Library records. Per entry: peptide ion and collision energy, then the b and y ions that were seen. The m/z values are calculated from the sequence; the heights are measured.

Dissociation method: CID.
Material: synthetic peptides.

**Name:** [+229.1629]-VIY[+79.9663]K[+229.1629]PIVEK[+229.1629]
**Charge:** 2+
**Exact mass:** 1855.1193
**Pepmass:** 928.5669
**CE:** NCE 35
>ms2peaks
329.2386; 20 = b1
359.2390; 24 = y4 2+
376.2757; 85 = y1
442.3227; 20 = b2
505.3183; 46 = y2
521.8088; 4 = b4 2+
570.3351; 7 = b5 2+
586.3943; 12 = y6 2+
604.3867; 96 = y3
626.8772; 15 = b6 2+
676.4114; 15 = b7 2+
685.3524; 19 = b3
707.9092; 25 = y7 2+
717.4708; 16 = y4
740.9327; 34 = b8 2+
764.4512; 80 = y8 2+
814.5236; 100 = y5
1042.6102; 65 = b4
1139.6630; 10 = b5
1171.7815; 28 = y6
1252.7471; 74 = b6
1351.8154; 52 = b7
1414.8112; 19 = y7
1480.8580; 63 = b8
1527.8951; 34 = y8
END

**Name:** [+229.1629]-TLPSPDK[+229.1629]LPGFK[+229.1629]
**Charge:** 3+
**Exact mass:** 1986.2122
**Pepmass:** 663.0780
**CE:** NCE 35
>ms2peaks
331.2179; 18 = b1
339.2128; 1 = y4 2+
376.2757; 15 = y1
444.3019; 32 = b2
523.3442; 7 = y2
574.3838; 100 = y6 2+
580.3656; 7 = y3
599.3658; 27 = b7 2+
628.3867; 9 = b4
631.8973; 3 = y7 2+
655.9078; 44 = b8 2+
677.4184; 76 = y4
680.4236; 19 = y8 2+
704.4342; 5 = b9 2+
723.9397; 7 = y9 2+
732.9449; 4 = b10 2+
772.4661; 61 = y10 2+
790.5024; 7 = y5
806.4792; 8 = b11 2+
829.0081; 22 = y11 2+
840.4664; 50 = b6
1147.7604; 1 = y6
1310.8083; 2 = b8
END

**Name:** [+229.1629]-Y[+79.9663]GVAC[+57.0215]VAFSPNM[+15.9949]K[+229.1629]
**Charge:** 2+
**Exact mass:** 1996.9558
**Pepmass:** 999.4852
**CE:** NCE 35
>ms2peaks
376.2757; 4 = y1
473.1999; 4 = b1
523.3112; 2 = y2
530.2213; 2 = b2
629.2897; 6 = b3
637.3541; 1 = y3
700.3268; 6 = b4
734.4068; 14 = y4
821.4388; 13 = y5
860.3575; 5 = b5
959.4259; 52 = b6
968.5073; 100 = y6
1030.4630; 12 = b7
1039.5444; 10 = y7
1138.6128; 3 = y8
1177.5315; 17 = b8
1264.5635; 2 = b9
1298.6434; 4 = y9
1361.6162; 1 = b10
1369.6805; 3 = y10
1475.6592; 3 = b11
1525.7704; 2 = y12
1622.6946; 2 = b12
END

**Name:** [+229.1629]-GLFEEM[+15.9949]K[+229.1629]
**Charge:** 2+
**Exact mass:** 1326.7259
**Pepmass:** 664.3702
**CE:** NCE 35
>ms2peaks
287.1917; 21 = b1
376.2757; 27 = y1
400.2757; 44 = b2
523.3112; 31 = y2
547.3442; 40 = b3
652.3537; 27 = y3
676.3867; 66 = b4
781.3963; 21 = y4
805.4293; 100 = b5
928.4647; 43 = y5
952.4647; 13 = b6
1041.5488; 8 = y6
END

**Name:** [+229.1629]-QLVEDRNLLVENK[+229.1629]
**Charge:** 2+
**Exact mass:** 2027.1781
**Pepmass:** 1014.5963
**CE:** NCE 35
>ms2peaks
358.2288; 19 = b1
376.2757; 21 = y1
471.3128; 27 = b2
472.8026; 10 = y6 2+
490.3187; 44 = y2
542.8011; 4 = b7 2+
570.3813; 20 = b3
599.3431; 11 = b8 2+
607.8746; 61 = y8 2+
619.3613; 35 = y3
655.8851; 4 = b9 2+
665.3880; 21 = y9 2+
699.4238; 27 = b4
705.4193; 6 = b10 2+
718.4297; 28 = y4
769.9406; 14 = b11 2+
779.4435; 6 = y11 2+
814.4508; 100 = b5
826.9621; 16 = b12 2+
831.5137; 19 = y5
835.9855; 10 = y12 2+
944.5978; 15 = y6
970.5519; 15 = b6
1058.6407; 20 = y7
1084.5948; 7 = b7
1197.6790; 23 = b8
1214.7418; 84 = y8
1310.7629; 19 = b9
1329.7688; 19 = y9
1409.8314; 27 = b10
1458.8114; 8 = y10
1538.8740; 33 = b11
1557.8798; 6 = y11
1652.9169; 11 = b12
1670.9639; 17 = y12
END

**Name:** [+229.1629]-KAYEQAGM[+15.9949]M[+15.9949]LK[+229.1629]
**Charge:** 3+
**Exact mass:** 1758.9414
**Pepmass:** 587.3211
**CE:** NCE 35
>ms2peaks
318.7012; 5 = y3 2+
361.2077; 6 = b4 2+
376.2757; 83 = y1
392.2189; 22 = y4 2+
420.7297; 34 = y5 2+
425.2370; 6 = b5 2+
429.3023; 8 = b2
456.2482; 49 = y6 2+
460.7556; 41 = b6 2+
489.3598; 45 = y2
520.2775; 17 = y7 2+
562.7840; 41 = b8 2+
592.3656; 4 = b3
636.3952; 77 = y3
666.3305; 5 = y9 2+
692.8438; 100 = b10 2+
701.8491; 4 = y10 2+
721.4082; 14 = b4
783.4306; 9 = y4
840.4521; 30 = y5
849.4668; 24 = b5
911.4892; 8 = y6
920.5039; 21 = b6
977.5254; 9 = b7
1124.5608; 2 = b8
END